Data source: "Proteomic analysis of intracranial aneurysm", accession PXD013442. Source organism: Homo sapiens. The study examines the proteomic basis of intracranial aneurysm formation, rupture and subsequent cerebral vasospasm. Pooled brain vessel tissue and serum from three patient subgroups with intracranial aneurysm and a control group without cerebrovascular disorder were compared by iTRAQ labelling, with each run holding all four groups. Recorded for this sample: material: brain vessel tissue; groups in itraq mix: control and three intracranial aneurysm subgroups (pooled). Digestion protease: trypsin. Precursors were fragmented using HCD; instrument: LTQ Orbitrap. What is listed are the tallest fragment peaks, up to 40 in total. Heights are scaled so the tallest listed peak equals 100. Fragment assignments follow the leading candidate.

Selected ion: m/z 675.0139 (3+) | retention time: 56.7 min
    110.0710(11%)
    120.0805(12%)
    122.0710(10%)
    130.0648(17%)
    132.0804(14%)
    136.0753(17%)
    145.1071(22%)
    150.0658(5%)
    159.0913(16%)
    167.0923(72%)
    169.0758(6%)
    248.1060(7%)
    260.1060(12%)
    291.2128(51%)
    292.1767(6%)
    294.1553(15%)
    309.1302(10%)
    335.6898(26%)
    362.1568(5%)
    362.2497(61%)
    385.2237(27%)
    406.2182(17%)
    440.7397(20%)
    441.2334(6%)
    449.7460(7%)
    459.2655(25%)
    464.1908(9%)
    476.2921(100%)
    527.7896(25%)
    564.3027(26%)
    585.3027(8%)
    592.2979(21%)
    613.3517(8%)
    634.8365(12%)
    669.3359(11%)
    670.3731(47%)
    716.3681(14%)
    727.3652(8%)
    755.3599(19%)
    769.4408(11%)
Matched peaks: 291.21 [y1 +K(itraq4)], 362.25 [y2 +A], 476.29 [y3 +N], 670.37 [y4 +H(cam)], 335.69 [y4++], 769.44 [y5 +V], 385.22 [y5++], 449.75 [y6++ +E], 527.79 [y8++ +GV], 585.30 [y9++ +D], 634.84 [y10++ +V], 716.37 [y11++ +Y], 292.18 [b1 +(itraq4)-F], 406.22 [b2 +N], 592.30 [b3 +W], 755.36 [b4 +Y], 459.27 [y3-NH3], 440.74 [y6-H2O++], 441.23 [y6-NH3++], 564.30 [a3], 727.37 [a4], 669.34 [p-NH3+++], 294.16 [int VH(cam)], 309.13 [int H(cam)N], 464.19 [int NWY], 110.07 [Imm-H], 120.08 [Imm-F], 136.08 [Imm-Y], 159.09 [Imm-W], 145.11 [tag ion]
Top hit: (itraq4)-FNWYVDGVEVH(cam)NAK(itraq4), probability 0.90
Elemental formula: C88[13C]6H135N23[15N]2O25 | Theoretical neutral mass: 2022.0203 Da | Share of listed intensity explained: 81% | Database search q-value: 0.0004 | Observed mass: 2022.020 Da | Order taken from the database: G7-V8